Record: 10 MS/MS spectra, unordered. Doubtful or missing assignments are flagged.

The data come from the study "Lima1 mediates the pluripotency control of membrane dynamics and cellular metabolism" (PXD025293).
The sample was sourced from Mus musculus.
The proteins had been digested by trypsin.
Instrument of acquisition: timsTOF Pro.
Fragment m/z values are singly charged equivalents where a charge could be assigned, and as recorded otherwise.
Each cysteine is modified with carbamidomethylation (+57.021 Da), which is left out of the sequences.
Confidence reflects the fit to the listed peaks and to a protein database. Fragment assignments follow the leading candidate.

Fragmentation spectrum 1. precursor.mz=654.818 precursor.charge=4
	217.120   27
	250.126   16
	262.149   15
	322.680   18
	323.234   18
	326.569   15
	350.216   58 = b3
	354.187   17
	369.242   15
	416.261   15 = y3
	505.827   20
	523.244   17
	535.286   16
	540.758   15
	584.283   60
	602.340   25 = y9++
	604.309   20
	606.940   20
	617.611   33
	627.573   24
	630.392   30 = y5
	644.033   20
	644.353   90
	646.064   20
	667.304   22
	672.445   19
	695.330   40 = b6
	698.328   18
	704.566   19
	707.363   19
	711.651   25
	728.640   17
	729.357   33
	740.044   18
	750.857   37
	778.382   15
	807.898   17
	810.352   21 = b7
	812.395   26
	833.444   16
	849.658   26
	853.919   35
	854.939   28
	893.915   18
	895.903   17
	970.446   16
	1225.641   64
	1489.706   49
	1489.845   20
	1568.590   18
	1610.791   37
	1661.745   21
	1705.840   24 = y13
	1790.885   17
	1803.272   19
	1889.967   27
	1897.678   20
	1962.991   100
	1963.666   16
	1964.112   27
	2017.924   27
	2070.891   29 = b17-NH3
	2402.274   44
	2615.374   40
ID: VLHCNADTPEEM[Oxidation]HHWITLLQR (0.90)
Protein: Unconventional myosin-X (Myo10, F8VQB6)
Residues: 1365-1385
Residues whose order the peaks leave open: V1-H3, C4-A6, P9-M12, H13-I16, T17-L18, L19-R21

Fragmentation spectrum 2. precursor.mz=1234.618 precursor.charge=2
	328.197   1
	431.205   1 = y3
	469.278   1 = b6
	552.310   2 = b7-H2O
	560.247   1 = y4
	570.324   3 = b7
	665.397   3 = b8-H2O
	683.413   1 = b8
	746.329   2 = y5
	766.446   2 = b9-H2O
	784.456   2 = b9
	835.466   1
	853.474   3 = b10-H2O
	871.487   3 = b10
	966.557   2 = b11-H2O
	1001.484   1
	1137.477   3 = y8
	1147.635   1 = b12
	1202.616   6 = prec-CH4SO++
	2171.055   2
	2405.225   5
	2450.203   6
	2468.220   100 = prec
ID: GGLAGLTLTSLYALYNNWEHM[Oxidation]K (0.90)
Protein: Mitochondrial import inner membrane translocase subunit TIM23 (Timm23, Q9CXU4)
Residues: 180-201
Residues whose order the peaks leave open: G1-L6, L11-Y12, A13-L14, Y15-N17, H20-K22

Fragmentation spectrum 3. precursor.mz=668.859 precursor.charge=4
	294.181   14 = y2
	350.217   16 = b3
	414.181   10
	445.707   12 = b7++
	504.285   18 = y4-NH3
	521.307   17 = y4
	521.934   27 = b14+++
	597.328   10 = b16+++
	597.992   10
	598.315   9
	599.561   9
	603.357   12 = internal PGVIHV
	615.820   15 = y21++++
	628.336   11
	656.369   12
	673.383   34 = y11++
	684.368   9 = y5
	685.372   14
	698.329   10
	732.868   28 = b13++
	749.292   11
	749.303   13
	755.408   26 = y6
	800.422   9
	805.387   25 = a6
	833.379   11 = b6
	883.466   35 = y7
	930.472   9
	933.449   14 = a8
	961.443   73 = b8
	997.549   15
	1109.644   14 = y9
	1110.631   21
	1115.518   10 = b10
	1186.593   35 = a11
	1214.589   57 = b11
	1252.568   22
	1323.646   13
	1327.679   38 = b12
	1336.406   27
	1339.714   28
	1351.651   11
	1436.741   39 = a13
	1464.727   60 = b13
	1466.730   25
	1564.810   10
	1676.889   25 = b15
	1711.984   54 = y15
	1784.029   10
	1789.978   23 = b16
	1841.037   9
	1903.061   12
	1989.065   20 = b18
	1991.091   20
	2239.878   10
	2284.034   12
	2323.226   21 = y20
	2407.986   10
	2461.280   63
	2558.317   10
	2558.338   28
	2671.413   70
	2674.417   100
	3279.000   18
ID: LVHWCHGAPGVIHVLLQAYQVFK (0.99)
Protein: LanC-like protein 2 (Lancl2, Q9JJK2)
Residues: 317-339
Residues whose order the peaks leave open: L1-V2, W4-H6, P9-G10, Q20-V21, F22-K23

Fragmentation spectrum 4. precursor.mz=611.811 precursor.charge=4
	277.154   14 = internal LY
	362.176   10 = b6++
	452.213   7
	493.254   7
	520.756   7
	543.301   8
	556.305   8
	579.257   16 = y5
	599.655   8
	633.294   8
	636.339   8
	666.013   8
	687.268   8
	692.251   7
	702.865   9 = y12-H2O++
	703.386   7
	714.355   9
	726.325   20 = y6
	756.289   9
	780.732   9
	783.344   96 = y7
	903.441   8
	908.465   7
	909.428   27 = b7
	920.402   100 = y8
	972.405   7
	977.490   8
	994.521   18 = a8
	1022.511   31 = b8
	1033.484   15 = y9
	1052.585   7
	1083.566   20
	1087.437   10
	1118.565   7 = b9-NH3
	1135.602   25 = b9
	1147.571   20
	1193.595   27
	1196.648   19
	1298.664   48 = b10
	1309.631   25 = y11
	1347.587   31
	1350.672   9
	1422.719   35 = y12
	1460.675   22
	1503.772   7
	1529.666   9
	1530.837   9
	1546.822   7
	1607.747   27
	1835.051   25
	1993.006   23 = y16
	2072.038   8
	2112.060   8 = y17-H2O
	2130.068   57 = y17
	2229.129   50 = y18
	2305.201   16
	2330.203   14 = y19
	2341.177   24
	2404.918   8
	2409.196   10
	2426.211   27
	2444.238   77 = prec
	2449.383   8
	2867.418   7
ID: NTVHRDWLLYIIHGFCGQSK (0.99)
Protein: Polyphosphoinositide phosphatase (Fig4, Q91WF7)
Residues: 240-259
Residues whose order the peaks leave open: R5-D6, C16-K20

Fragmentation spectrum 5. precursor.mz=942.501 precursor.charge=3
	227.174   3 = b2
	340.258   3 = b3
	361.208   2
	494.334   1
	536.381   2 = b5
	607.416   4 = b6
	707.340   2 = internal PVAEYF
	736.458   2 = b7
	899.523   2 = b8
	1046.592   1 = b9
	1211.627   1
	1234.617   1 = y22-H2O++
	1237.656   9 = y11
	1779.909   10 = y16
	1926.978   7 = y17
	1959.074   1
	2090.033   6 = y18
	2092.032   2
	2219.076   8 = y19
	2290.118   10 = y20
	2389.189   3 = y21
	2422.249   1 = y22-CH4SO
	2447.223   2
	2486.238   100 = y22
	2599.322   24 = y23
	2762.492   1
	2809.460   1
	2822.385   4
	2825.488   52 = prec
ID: LLLPVAEYFPGM[Oxidation]QLPPHLSPFVSEK (0.90)
Protein: Pescadillo homolog (Pes1, Q9EQ61)
Residues: 405-429
Residues whose order the peaks leave open: P10-L14, P15-K25

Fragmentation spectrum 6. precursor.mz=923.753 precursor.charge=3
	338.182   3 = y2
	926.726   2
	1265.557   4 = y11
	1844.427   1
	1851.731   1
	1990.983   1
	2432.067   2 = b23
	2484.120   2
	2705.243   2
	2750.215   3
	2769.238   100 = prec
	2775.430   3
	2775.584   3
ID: AAGSPHLALEFCSYPSSM[Oxidation]SGHIDYR (0.60); another sequence or form (0.40)

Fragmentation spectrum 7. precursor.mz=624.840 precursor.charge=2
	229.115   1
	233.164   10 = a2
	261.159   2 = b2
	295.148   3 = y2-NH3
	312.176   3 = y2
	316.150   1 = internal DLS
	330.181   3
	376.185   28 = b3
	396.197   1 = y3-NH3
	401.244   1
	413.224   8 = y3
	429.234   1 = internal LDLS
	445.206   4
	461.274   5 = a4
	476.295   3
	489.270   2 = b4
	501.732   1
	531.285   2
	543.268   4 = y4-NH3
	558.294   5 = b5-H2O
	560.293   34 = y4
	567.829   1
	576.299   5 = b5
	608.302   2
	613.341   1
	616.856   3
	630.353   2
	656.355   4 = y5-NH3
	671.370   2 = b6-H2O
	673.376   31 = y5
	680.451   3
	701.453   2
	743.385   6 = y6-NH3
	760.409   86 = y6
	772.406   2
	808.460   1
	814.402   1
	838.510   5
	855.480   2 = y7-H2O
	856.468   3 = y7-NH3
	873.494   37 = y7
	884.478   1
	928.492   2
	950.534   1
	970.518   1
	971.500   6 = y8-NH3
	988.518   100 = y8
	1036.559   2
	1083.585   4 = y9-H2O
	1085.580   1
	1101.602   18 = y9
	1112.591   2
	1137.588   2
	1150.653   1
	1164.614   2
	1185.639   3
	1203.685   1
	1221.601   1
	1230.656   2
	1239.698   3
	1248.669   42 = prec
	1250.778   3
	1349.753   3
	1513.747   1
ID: FLDLSLFTHR (0.99)
Protein: Monocarboxylate transporter 1 (Slc16a1, P53986)
Residues: 245-254
Residues whose order the peaks leave open: H9-R10

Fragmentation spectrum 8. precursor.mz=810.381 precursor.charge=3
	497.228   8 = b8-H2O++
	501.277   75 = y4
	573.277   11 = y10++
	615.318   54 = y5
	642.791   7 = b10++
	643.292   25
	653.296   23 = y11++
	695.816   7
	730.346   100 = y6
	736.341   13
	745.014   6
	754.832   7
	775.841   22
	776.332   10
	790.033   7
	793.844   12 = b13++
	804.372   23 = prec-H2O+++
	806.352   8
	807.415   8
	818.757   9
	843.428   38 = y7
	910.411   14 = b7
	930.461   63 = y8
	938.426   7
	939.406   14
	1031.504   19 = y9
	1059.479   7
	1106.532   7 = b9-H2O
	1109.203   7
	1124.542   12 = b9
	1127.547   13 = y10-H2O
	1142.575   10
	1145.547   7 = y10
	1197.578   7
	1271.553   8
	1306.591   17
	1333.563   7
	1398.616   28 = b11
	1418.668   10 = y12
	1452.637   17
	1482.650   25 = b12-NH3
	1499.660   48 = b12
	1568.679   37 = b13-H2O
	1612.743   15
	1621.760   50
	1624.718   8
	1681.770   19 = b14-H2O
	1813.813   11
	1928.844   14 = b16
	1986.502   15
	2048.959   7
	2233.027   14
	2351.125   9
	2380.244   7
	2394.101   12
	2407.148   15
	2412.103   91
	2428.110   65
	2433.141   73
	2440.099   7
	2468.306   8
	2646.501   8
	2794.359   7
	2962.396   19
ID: FYTM[Oxidation]HLTTLCNTSLDNPTQR (0.99)
Protein: ATP synthase mitochondrial F1 complex assembly factor 2 (Atpaf2, Q91YY4)
Residues: 103-122
Residues whose order the peaks leave open: F1-T7, P17-R20

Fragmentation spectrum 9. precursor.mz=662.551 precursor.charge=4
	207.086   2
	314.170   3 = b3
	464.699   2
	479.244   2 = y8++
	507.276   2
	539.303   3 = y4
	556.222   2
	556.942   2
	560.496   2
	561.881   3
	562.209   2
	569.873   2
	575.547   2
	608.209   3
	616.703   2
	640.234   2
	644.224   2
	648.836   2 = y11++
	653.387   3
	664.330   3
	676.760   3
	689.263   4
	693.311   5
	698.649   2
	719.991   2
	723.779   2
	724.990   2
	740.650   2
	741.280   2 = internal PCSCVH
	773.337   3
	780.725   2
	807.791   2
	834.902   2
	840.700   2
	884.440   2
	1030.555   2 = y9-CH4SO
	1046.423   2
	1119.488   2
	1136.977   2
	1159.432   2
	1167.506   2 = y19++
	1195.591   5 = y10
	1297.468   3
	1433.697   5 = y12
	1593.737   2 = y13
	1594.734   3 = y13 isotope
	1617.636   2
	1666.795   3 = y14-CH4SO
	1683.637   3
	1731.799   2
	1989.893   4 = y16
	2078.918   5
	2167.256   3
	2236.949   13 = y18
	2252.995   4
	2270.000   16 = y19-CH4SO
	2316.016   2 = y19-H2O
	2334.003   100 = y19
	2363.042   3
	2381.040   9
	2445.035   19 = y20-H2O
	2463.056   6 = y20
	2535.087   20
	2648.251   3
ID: IAEPCSCVHCHTTHSM[Oxidation]ALIHNR (0.90)
Protein: DNA replication licensing factor MCM4 (Mcm4, P49717)
Residues: 321-342
Residues whose order the peaks leave open: I1-A2, C5-S6, C7-H9, T13-H14, S15-L18, I19-R22

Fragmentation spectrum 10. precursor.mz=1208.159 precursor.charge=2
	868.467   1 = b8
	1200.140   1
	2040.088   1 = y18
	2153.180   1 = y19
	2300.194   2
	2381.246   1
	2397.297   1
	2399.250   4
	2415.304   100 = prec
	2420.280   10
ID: VYLAGHNITLADILLYYGLHR (0.60); another sequence or form (0.40)